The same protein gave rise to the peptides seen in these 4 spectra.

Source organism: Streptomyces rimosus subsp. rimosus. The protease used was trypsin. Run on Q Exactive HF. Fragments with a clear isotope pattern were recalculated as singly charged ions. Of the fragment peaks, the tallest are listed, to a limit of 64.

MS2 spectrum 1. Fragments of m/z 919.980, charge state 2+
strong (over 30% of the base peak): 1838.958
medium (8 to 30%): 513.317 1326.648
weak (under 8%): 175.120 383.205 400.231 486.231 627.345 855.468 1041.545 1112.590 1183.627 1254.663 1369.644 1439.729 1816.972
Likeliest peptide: AREEVAAAWGVADLPQR - confident, 99%
Ions assigned:
| m/z | ion |
|---|---|
| 1838.958 | prec |
| 1326.648 | b(13) |
| 513.317 | y(4) |
| 175.120 | y(1) |
| 383.205 | y(3)-NH3 |
| 1254.663 | y(12) |
| 1439.729 | b(14) |
| 1041.545 | y(9) |
| 400.231 | y(3) |
| 1112.590 | y(10) |
| 855.468 | y(8) |
| 1183.627 | y(11) |
| 486.231 | b(4) |

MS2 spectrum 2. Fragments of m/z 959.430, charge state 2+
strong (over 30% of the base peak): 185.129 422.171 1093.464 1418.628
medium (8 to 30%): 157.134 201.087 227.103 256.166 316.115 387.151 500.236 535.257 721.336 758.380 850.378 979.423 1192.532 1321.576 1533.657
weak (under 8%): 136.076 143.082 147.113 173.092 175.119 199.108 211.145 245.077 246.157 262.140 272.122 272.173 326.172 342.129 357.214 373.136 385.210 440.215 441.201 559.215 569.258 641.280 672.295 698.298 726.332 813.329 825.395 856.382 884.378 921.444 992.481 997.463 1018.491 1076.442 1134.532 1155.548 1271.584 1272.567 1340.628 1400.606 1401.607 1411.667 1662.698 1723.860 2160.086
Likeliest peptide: LAAEDPEVNEEWIC[Carbamidomethyl]DK - confident, 99%
Ions assigned:
| m/z | ion |
|---|---|
| 1418.628 | y(11) |
| 185.129 | b(2) |
| 1093.464 | y(8) |
| 422.171 | y(3) |
| 316.115 | internal AED |
| 721.336 | y(5) |
| 1192.532 | y(9) |
| 256.166 | b(3) |
| 535.257 | y(4) |
| 1533.657 | y(12) |
| 157.134 | a(2) |
| 201.087 | internal AE |
| 850.378 | y(6) |
| 227.103 | internal PE |
| 387.151 | internal AAED |
| 979.423 | y(7) |
| 500.236 | b(5) |
| 1321.576 | y(10) |
| 326.172 | internal PEV |
| 698.298 | internal PEVNEE |
| 143.082 | internal AA |
| 342.129 | internal EDP |
| 245.077 | internal ED |
| 262.140 | y(2) |
| 385.210 | b(4) |
| 1662.698 | y(13) |
| 559.215 | internal NEEW |
| 199.108 | internal PE-CO |
| 1401.607 | y(11)-NH3 |
| 357.214 | a(4) |
| 173.092 | internal AE-CO |
| 147.113 | y(1) |
| 1400.606 | y(11)-H2O |
| 1076.442 | y(8)-NH3 |
| 569.258 | internal PEVNE |
| 726.332 | b(7) |
| 441.201 | internal DPEV |
| 373.136 | internal NEE |
| 440.215 | internal PEVN |
| 825.395 | b(8) |

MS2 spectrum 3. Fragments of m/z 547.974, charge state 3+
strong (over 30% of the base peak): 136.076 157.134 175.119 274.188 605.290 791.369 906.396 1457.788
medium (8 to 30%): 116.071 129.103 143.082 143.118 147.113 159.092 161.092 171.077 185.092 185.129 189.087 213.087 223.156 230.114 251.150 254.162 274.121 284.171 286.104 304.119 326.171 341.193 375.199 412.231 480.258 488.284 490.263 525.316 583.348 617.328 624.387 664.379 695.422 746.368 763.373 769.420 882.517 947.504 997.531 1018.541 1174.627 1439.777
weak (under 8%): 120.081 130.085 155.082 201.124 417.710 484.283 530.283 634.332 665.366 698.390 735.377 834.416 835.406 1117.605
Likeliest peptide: ALPRPEPGEAVLAGHK - confident, 99%
Ions assigned:
| m/z | ion |
|---|---|
| 1457.788 | y(14) |
| 157.134 | a(2) |
| 525.316 | y(5) |
| 1439.777 | y(14)-H2O |
| 412.231 | y(4) |
| 185.129 | b(2) |
| 1018.541 | b(10) |
| 129.103 | y(1)-H2O |
| 947.504 | b(9) |
| 341.193 | y(3) |
| 624.387 | y(6) |
| 695.422 | y(7) |
| 664.379 | b(6) |
| 147.113 | y(1) |
| 480.258 | internal PRPE |
| 284.171 | y(2) |
| 1117.605 | b(11) |
| 634.332 | internal PRPEPG |
| 130.085 | y(1)-NH3 |

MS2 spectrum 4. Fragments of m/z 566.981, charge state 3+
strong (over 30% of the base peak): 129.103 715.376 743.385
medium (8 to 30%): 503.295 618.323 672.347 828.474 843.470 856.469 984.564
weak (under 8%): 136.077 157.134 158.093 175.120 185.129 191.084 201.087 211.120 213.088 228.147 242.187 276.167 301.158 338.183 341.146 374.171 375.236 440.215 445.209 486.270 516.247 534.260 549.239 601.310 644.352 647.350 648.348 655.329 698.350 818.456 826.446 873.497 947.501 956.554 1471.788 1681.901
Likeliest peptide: ARPFEAALKPDQVTR - confident, 99%
Ions assigned:
| m/z | ion |
|---|---|
| 715.376 | y(6) |
| 743.385 | b(7) |
| 856.469 | b(8) |
| 828.474 | a(8) |
| 503.295 | y(4) |
| 672.347 | b(6) |
| 984.564 | b(9) |
| 843.470 | y(7) |
| 618.323 | y(5) |
| 601.310 | b(5) |
| 211.120 | b(2)-NH3 |
| 175.120 | y(1) |
| 341.146 | internal PDQ |
| 185.129 | internal AL |
| 228.147 | b(2) |
| 242.187 | internal LK |
| 157.134 | internal AL-CO |
| 698.350 | y(6)-NH3 |
| 1471.788 | y(13) |
| 956.554 | y(8) |
| 213.088 | internal PD |
| 644.352 | a(6) |
| 276.167 | y(2) |
| 375.236 | y(3) |
| 826.446 | y(7)-NH3 |
| 440.215 | internal PDQV |
| 158.093 | y(1)-NH3 |
| 516.247 | internal PFEAA |
| 374.171 | internal PFE |
| 486.270 | y(4)-NH3 |
| 301.158 | b(5)^2+ |
| 201.087 | internal EA |
| 445.209 | internal PFEA |

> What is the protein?
NADH-quinone oxidoreductase (nqo5, A0ABY3Z3B9).

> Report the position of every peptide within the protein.
LAAEDPEVNEEWICDK (267-282), AREEVAAAWGVADLPQR (567-583), ARPFEAALKPDQVTR (666-680), ALPRPEPGEAVLAGHK (733-748).

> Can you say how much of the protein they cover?
64 of 854 residues (7%).